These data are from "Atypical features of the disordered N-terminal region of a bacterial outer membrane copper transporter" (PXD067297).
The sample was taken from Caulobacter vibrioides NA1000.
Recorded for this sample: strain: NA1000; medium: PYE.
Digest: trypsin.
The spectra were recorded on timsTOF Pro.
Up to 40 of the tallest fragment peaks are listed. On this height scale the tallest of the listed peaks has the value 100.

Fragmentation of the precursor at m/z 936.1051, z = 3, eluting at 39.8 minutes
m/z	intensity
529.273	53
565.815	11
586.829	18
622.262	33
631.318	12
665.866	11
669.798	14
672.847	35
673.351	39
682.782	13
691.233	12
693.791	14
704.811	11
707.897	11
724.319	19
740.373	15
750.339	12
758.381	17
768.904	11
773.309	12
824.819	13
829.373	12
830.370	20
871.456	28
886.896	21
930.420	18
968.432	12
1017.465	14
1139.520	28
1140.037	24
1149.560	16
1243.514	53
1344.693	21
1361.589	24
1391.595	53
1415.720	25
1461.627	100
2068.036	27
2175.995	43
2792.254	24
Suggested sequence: RYDDTVDTYNFAPVNYIQTPQER with an M+1 precursor [weak]; alternatively RYDDTVDTYNFAPVN[Deamidated]YIQTPQER [very weak]
The 1 Da shift has two readings: isotope or deamidation.
Source protein: TonB-dependent receptor (CCNA_02910, A0A0H3CBS1)
Measured neutral mass: 2805.293 Da (M+1 peak)
Peaks accounted for for the first candidate: y(4) at 529.273 | b(10)(2+) at 622.262 | y(11)(2+) at 672.847 | y(11)(2+) M+1 at 673.351 | y(6)-H2O at 740.373 | b(6) at 750.339 | y(6) at 758.381 | b(14)(2+) at 829.373 | y(7) at 871.456 | b(10) at 1243.514 | y(11) at 1344.693 | y(12) at 1415.720 | b(12) at 1461.627 | b(18) at 2175.995